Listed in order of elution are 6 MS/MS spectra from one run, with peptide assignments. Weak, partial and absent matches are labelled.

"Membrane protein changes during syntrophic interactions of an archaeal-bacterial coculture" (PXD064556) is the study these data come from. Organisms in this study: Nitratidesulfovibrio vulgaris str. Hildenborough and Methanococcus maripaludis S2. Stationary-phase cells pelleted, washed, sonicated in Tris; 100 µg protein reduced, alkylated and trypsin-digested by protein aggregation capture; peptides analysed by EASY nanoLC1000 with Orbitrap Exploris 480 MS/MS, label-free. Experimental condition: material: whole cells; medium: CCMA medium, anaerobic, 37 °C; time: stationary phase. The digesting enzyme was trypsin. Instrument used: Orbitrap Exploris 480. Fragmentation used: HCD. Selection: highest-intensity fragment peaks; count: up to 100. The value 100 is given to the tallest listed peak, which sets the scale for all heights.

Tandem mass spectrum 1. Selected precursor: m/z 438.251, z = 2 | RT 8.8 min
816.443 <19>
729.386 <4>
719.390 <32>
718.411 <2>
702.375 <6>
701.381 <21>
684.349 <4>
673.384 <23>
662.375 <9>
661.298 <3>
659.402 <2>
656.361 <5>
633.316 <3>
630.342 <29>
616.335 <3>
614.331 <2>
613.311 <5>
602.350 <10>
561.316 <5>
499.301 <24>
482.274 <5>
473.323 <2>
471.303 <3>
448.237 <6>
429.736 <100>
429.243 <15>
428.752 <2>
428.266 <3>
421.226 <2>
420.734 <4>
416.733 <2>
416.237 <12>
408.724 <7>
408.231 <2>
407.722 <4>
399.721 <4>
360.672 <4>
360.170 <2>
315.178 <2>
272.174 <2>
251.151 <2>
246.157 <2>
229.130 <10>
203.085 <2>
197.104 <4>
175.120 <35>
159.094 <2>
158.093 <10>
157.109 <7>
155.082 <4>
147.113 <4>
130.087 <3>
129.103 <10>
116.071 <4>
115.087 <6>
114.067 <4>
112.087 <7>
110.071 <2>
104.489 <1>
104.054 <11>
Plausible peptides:
1. RGTIAMAR [0.75]
2. RGTLAMAR [0.25]
I/L variants: identical fragment masses.
Peak labels, assuming the first:
- imm. M, 104.054
- imm. R-17, 112.087
- y1-18, 157.109
- y1-17, 158.093
- y1, 175.120
- b2-17, 197.104
- internal AM, 203.085
- y2-17, 229.130
- y2, 246.157
- b3, 315.178
- y3-17, 360.170
- b4, 428.266
- p-18(2+), 429.243
- p-17(2+), 429.736
- y4, 448.237
- a5, 471.303
- b5-17, 482.274
- b5, 499.301
- y5, 561.316
- a6, 602.350
- b6-17, 613.311
- b6, 630.342
- y6, 662.375
- a7, 673.384
- b7-17, 684.349
- b7, 701.381
- y7, 719.390

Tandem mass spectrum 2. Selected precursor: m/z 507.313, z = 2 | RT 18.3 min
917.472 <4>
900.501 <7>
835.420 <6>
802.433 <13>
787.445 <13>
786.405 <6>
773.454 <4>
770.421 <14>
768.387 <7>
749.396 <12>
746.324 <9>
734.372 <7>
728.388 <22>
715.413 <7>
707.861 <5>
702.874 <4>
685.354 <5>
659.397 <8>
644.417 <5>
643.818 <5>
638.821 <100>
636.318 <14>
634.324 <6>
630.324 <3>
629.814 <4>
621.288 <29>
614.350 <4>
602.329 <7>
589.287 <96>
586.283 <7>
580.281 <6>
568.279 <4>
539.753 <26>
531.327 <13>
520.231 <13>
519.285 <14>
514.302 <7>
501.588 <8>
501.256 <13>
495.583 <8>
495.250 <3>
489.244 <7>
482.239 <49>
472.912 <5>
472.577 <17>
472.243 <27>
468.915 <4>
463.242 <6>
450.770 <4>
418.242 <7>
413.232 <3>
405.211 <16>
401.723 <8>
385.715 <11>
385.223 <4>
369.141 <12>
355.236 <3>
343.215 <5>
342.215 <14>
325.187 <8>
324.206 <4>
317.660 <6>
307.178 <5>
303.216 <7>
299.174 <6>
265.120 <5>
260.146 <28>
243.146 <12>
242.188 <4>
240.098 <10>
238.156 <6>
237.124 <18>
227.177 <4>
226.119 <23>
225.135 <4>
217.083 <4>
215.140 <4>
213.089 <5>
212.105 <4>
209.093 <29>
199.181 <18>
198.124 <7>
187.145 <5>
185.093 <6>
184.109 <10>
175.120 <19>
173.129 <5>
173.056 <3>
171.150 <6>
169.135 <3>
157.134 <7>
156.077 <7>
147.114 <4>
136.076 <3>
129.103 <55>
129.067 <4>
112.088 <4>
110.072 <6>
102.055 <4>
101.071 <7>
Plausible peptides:
1. IIQYVLKH [0.90]
Intensity explained: 9%
Backbone bonds with an ion: 4 of 7
Organism: Methanococcus maripaludis
Peak labels:
- imm. Q, 101.071
- imm. H, 110.072
- imm. Y, 136.076
- y1, 156.077
- a2, 199.181
- b2, 227.177
- b3, 355.236
- y6-17(2+), 385.715
- y7(2+), 450.770
- y5, 659.397
- y6-17, 770.421
- y6, 787.445
Apparently also in the isolation window: LGQLIDQAR [z=2] - y1 175.120, b3 299.174, y4 489.244, y5 602.329, y6 715.413

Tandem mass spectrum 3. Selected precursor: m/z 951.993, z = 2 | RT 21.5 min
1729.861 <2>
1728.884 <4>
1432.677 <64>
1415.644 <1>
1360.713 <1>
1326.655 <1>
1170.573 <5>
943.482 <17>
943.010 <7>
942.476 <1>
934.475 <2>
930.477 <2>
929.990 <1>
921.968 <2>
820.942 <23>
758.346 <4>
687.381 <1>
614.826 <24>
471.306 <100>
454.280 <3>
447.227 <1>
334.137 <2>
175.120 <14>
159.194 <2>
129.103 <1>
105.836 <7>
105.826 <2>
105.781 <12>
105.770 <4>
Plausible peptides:
1. FDALIDAANRETDPAKR [0.90]
Intensity explained: 80%
Backbone bonds with an ion: 6 of 16
Organism: Nitratidesulfovibrio vulgaris
Peak labels:
- y1, 175.120
- b4, 447.227
- y4-17, 454.280
- y4, 471.306
- y11(2+), 614.826
- y6, 687.381
- y15(2+), 820.942
- p-17(2+), 943.482
- y12-17, 1326.655
- b13-17, 1415.644
- b13, 1432.677

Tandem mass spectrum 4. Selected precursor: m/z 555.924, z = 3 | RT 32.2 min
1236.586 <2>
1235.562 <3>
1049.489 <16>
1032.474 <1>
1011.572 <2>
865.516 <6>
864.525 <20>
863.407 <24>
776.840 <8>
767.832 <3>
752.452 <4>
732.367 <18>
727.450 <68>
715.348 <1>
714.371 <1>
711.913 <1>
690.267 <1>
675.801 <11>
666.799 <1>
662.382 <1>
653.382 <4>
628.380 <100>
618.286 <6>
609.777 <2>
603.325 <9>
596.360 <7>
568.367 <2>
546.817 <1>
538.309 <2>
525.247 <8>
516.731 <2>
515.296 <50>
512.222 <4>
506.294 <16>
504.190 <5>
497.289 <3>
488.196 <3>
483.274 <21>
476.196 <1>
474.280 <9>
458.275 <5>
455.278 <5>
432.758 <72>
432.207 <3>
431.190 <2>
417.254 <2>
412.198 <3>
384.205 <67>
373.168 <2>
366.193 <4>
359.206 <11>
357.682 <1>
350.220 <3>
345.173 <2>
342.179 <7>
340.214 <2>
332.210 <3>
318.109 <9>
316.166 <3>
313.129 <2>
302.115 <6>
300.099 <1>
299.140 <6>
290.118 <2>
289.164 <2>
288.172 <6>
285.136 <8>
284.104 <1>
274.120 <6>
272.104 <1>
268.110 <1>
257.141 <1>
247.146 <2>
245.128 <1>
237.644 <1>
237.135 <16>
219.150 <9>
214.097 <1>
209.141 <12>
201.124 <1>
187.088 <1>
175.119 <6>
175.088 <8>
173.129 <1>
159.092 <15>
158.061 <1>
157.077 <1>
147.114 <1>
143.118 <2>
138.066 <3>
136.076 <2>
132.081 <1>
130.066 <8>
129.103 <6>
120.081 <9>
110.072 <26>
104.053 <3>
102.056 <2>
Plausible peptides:
1. IW(ox)DWWMEEGKNR [0.99]
Intensity explained: 21%
Backbone bonds with an ion: 11 of 11
Organism: Nitratidesulfovibrio vulgaris
Peak labels:
- imm. E, 102.056
- imm. M, 104.053
- imm. W, 159.092
- y1, 175.119
- y4(2+), 237.644
- a2, 288.172
- y2, 289.164
- b2, 316.166
- y6-18(2+), 357.682
- y3, 417.254
- b3, 431.190
- y7(2+), 432.207
- y4, 474.280
- internal DWW, 488.196
- internal W(ox)DW, 504.190
- y8-17(2+), 516.731
- y8(2+), 525.247
- y5, 603.325
- y9-17(2+), 609.777
- y9(2+), 618.286
- y10-18(2+), 666.799
- y10(2+), 675.801
- internal W(ox)DWW, 690.267
- y6-17, 715.348
- y6, 732.367
- y11-18(2+), 767.832
- y11(2+), 776.840
- y7, 863.407
- y8-17, 1032.474
- y8, 1049.489
- y9, 1235.562

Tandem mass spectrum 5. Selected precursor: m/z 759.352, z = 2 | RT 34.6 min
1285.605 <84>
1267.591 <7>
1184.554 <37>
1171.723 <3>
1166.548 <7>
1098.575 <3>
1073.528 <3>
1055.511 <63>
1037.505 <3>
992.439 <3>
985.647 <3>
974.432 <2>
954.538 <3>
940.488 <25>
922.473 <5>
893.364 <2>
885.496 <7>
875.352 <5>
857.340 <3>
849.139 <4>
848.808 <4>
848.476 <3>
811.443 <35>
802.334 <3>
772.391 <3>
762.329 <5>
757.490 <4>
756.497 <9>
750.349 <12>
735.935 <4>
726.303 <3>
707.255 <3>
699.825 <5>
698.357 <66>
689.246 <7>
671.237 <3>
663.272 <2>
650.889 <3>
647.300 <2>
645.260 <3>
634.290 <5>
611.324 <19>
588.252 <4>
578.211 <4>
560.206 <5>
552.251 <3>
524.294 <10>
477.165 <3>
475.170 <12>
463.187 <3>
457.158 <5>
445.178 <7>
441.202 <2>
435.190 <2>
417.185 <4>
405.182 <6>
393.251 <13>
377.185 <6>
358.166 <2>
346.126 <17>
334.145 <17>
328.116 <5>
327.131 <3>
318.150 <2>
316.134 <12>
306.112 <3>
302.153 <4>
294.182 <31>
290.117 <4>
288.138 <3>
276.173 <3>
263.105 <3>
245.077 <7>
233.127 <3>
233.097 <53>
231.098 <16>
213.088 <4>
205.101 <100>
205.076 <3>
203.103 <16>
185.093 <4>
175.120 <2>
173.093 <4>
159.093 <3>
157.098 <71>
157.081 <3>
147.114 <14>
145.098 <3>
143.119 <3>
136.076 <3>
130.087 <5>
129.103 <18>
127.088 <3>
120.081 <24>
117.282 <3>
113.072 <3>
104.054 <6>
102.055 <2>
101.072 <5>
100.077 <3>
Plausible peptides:
1. TMTEDEISSMVFK [0.99]
Intensity explained: 76%
Backbone bonds with an ion: 11 of 12
Organism: Nitratidesulfovibrio vulgaris
Peak labels:
- imm. E, 102.055
- imm. M, 104.054
- imm. F, 120.081
- y1-18, 129.103
- y1-17, 130.087
- y1, 147.114
- internal TE-28, 203.103
- a2, 205.101
- internal TE-18, 213.088
- internal TE, 231.098
- b2, 233.097
- internal ED, 245.077
- y2-18, 276.173
- y2, 294.182
- internal SSM, 306.112
- b3-18, 316.134
- internal SMV, 318.150
- internal TED-18, 328.116
- b3, 334.145
- internal TED, 346.126
- internal DEI, 358.166
- y3, 393.251
- internal SSMV, 405.182
- a4, 435.190
- b4-18, 445.178
- b4, 463.187
- internal TEDE, 475.170
- internal MTED, 477.165
- y4, 524.294
- b5-18, 560.206
- b5, 578.211
- y5, 611.324
- b6-18, 689.246
- y6, 698.357
- y12-18(2+), 699.825
- b6, 707.255
- p-18(2+), 750.349
- b7-18, 802.334
- y7, 811.443
- y8-18, 922.473
- y8, 940.488
- y9-18, 1037.505
- y9, 1055.511
- y10-18, 1166.548
- y10, 1184.554
- y11-18, 1267.591
- y11, 1285.605

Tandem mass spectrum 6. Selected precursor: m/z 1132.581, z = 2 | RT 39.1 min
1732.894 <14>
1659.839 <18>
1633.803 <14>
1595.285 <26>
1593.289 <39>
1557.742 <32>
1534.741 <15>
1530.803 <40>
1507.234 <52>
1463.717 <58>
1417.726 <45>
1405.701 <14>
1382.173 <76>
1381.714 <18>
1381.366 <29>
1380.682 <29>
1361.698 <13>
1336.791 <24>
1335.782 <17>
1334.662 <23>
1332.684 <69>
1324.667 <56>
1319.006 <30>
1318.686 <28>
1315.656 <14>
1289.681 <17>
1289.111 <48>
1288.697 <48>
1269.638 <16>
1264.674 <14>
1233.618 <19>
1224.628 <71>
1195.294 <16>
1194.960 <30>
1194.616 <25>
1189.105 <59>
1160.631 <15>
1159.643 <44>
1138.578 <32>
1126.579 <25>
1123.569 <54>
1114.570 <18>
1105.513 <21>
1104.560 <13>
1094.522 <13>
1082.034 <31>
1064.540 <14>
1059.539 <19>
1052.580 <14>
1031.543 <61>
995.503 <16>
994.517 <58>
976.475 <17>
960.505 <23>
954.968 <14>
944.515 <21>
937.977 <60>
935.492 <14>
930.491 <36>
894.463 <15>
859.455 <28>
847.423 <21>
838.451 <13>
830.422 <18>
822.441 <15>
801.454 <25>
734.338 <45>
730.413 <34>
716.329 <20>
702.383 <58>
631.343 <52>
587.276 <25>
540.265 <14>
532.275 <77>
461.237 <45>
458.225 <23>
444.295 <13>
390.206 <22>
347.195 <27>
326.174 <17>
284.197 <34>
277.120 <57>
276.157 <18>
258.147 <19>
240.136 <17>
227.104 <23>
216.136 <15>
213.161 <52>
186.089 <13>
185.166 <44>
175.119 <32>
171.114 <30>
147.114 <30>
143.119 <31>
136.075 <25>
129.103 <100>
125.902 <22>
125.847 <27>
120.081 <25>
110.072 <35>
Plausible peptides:
1. FEISQELEEKTAEVVANAEK [0.99]
Intensity explained: 43%
Backbone bonds with an ion: 18 of 19
Organism: Methanococcus maripaludis
Peak labels:
- imm. F, 120.081
- y1-18, 129.103
- y1, 147.114
- y2-18, 258.147
- y2, 276.157
- b2, 277.120
- y3, 347.195
- b3, 390.206
- internal EISQ, 458.225
- y4, 461.237
- y5, 532.275
- b5-18, 587.276
- y6, 631.343
- b6-18, 716.329
- y7, 730.413
- b6, 734.338
- y15(2+), 830.422
- b7, 847.423
- y8, 859.455
- y16(2+), 894.463
- y9, 930.491
- y17(2+), 937.977
- b8, 976.475
- y18(2+), 994.517
- y10, 1031.543
- b19(2+), 1059.539
- b9, 1105.513
- p-18(2+), 1123.569
- y11, 1159.643
- b10, 1233.618
- y12, 1288.697
- b11, 1334.662
- b12, 1405.701
- y13, 1417.726
- y14, 1530.803
- b13, 1534.741
- b14, 1633.803
- y15, 1659.839
- b15, 1732.894